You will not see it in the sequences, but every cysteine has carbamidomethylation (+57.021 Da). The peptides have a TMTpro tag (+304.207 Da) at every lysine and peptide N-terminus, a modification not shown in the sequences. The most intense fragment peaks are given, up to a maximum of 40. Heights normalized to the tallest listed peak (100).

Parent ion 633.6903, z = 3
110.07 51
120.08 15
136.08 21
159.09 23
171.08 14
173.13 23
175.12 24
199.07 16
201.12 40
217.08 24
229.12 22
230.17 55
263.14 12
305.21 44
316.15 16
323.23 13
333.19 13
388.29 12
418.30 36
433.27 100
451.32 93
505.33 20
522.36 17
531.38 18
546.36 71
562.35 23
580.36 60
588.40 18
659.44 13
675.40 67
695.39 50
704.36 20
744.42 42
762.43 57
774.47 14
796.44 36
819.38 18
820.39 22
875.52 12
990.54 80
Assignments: 451.32: y1 | 580.36: y2 | 695.39: y3 | 796.44: y4 | 433.27: b1 | 546.36: b2 | 675.40: b3 | 762.43: b4 | 875.52: b5 | 990.54: b6 | 562.35: y2-H2O | 744.42: b4-H2O | 173.13: internal SL-CO | 199.07: internal ES-H2O | 201.12: internal SL | 217.08: internal ES | 229.12: internal LD | 316.15: internal SLD | 305.21: whole tag
Rank 1: QLESLDLTDEK (near certain, 99%)
Modified residues: only the fixed ones; Chemical formula: C70[13C]14H141N15[15N]4O29; Calculated mass: 1898.0494 Da; Bonds covered: 10 of 10; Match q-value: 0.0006; Source protein: Protein FAM118B (FAM118B, Q9BPY3); Location: 178-188; Protein's organism: Homo sapiens; Precursor neutral mass: 1898.049 Da; Residues whose order the peaks leave open: none

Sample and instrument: Organism(s): Homo sapiens. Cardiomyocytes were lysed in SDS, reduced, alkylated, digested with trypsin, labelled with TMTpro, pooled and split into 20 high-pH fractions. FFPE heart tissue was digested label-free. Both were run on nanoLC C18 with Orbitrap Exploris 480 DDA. Protease: trypsin. Setup: Orbitrap Exploris 480, HCD.